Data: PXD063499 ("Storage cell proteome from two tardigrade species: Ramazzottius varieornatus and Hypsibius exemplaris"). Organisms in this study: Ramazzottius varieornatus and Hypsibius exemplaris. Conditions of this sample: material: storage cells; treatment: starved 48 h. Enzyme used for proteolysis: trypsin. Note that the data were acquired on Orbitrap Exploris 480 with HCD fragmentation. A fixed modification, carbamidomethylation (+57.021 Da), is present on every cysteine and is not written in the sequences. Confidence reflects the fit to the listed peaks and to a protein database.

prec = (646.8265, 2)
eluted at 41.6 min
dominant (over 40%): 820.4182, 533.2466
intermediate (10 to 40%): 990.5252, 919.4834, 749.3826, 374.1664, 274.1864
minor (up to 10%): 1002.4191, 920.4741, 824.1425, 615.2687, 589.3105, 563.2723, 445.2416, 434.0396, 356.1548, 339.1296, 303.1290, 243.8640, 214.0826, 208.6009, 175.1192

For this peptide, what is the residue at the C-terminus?
R, arginine.

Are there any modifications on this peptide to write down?
The answer is no.

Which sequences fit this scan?
SSGAAVASVSSDVR
Reliability: 0.99

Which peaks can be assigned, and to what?
y1 = 175.1192, b3-H2O = 214.0826, y2 = 274.1864, b4 = 303.1290, b5-H2O = 356.1548, b5 = 374.1664, y5 = 563.2723, y7 = 749.3826, y8 = 820.4182, y9 = 919.4834, y10 = 990.5252

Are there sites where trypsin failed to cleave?
No.

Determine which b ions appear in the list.
b4 and b5.

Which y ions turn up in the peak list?
y1, y2, y5, y7, y8, y9 and y10.